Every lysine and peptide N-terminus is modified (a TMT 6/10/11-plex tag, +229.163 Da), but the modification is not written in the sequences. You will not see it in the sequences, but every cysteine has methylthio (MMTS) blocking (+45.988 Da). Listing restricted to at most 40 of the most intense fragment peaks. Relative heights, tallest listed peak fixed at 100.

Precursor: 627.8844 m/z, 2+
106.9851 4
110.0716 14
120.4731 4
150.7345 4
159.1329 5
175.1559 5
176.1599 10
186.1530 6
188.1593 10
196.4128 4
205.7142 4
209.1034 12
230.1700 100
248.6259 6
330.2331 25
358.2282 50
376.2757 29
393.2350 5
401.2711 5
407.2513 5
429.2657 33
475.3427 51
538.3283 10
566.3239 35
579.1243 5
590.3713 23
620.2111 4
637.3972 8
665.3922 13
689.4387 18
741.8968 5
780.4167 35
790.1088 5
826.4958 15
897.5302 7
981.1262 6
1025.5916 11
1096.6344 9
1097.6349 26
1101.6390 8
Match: QAHVDVK
Est. probability: 99%
Calculated mass: 1253.7498 Da; Error: +3.6 ppm; Share of listed intensity explained: 76%; Species: Oryctolagus cuniculus
Matched peaks: 110.0716 = immonium H | 209.1034 = int. AH | 230.1700 = whole tag | 330.2331 = a1 | 358.2282 = b1 | 376.2757 = y1 | 401.2711 = a2 | 429.2657 = b2 | 475.3427 = y2 | 538.3283 = a3 | 566.3239 = b3 | 590.3713 = y3 | 637.3972 = a4 | 665.3922 = b4 | 689.4387 = y4 | 780.4167 = b5 | 826.4958 = y5 | 897.5302 = y6

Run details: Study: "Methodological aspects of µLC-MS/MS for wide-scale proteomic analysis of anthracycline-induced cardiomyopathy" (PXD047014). Sample species: Oryctolagus cuniculus. Recorded for this sample: strain: New Zealand White; material: left ventricular myocardium; tmt channels: daunorubicin-treated and saline control, 3 animals each. Protein cleavage by trypsin. Note that the data were acquired on Q Exactive with HCD fragmentation.